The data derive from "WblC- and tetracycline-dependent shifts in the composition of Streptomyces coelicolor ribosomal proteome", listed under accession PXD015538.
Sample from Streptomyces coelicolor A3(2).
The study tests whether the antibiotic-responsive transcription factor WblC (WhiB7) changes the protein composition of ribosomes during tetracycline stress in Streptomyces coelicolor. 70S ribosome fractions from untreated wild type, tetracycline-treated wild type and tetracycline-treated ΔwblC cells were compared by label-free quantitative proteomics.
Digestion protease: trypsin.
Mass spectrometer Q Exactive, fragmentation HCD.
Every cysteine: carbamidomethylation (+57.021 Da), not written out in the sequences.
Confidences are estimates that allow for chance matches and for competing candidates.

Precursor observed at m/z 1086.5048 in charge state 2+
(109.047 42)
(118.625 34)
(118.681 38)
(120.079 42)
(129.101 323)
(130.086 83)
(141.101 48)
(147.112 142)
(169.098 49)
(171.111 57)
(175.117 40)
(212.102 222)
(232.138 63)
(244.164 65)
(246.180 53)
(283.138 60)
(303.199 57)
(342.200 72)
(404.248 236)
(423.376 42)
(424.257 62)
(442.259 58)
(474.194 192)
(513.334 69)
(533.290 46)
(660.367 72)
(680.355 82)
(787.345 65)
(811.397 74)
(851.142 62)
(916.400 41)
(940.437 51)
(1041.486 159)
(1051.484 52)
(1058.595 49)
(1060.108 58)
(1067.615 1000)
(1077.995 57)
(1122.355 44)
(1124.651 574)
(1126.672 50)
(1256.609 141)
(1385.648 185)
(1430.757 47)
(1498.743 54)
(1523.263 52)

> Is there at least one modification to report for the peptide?
No, none to report.

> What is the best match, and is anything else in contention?
APNFDELESKTEMFETGVK
Certainty: confident

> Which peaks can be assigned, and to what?
* 120.079 = imm. F
* 129.101 = y1-H2O
* 130.086 = y1-NH3
* 141.101 = a2
* 147.112 = y1
* 169.098 = b2
* 246.180 = y2
* 283.138 = b3
* 303.199 = y3
* 404.248 = y4
* 474.194 = PNFD internal
* 533.290 = y5
* 680.355 = y6
* 811.397 = y7
* 916.400 = b8
* 940.437 = y8
* 1041.486 = y9
* 1077.995 = p-NH3^2+
* 1256.609 = y11
* 1385.648 = y12
* 1498.743 = y13

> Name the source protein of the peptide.
ATP synthase subunit beta (atpD, P0A300), residues 128 to 146.

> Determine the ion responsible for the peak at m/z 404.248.
The ion y4 accounts for m/z 404.248: the last 4 residues (TGVK), charge 1+.

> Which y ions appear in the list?
y1, y2, y3, y4, y5, y6, y7, y8, y9, y11, y12 and y13.

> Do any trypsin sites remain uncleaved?
After K10; 1 in total.